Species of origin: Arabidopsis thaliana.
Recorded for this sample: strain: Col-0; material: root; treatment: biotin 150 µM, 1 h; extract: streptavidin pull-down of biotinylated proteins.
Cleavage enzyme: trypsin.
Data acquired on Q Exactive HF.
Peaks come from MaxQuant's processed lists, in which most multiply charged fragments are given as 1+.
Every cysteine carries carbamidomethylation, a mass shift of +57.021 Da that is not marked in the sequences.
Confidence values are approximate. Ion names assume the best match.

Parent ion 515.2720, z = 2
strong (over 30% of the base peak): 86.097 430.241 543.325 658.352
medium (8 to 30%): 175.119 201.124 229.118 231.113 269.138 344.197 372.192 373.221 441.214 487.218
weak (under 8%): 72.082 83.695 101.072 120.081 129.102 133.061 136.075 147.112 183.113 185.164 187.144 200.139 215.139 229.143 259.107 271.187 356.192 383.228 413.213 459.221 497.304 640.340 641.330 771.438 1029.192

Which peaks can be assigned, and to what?
175.119 is y1, 373.221 is y3, 430.241 is y4, 543.325 is y5, 658.352 is y6, 771.438 is y7, 259.107 is b2, 372.192 is b3, 487.218 is b4, 356.192 is y3-NH3, 413.213 is y4-NH3, 640.340 is y6-H2O, 641.330 is y6-NH3, 231.113 is a2, 344.197 is a3, 459.221 is a4, 201.124 is ID-CO internal, 229.118 is ID internal, 86.097 is immonium L/I, 101.072 is immonium Q, 120.081 is immonium F

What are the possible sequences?
(pyro)-QFIDLGPTR (99%)

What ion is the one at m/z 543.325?
You are looking at y5 at m/z 543.325, which corresponds to the last 5 residues (LGPTR), charge 1+.

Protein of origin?
WRKY transcription factor 6 (WRKY6, Q9C519), residues 221 to 229; the same sequence is also encoded elsewhere (other genes: 2).

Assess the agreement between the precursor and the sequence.
That is an error of +0.3 ppm, since the calculated m/z is 515.2718.